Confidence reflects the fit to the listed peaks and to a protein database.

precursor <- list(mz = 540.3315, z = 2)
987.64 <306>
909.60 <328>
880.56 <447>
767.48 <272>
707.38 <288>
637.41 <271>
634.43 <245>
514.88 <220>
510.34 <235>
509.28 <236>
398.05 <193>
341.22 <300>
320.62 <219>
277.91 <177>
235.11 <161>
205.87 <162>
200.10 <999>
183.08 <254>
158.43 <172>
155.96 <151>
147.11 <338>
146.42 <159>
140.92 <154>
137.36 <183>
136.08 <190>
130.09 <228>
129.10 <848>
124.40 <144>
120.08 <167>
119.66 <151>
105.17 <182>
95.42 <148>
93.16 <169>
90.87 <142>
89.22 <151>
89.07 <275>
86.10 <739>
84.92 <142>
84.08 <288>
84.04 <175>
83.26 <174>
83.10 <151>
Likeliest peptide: AQIKEHLLK (confidence 99%)
Modifications: none
Monoisotopic mass: 1078.6499 Da
Share of listed intensity explained: 47%
Cleavages seen: 5 of 8
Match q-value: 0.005
From protein: Translation initiation factor eIF2B subunit epsilon (EIF2B5, Q13144)
Protein positions: 100-108
Measured neutral mass: 1078.648 Da
Identified fragments: 84.04 = imm(E-18), 84.08 = imm(K-17), 86.10 = imm(L/I), 129.10 = y1-18, 130.09 = y1-17, 147.11 = y1, 183.08 = b2-17, 200.10 = b2, 510.34 = y4, 707.38 = b6, 767.48 = y6, 880.56 = y7

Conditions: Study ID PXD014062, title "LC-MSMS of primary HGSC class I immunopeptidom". Sample species: Homo sapiens. The peptides were measured without protease digestion. The peptides were measured on Q Exactive HF.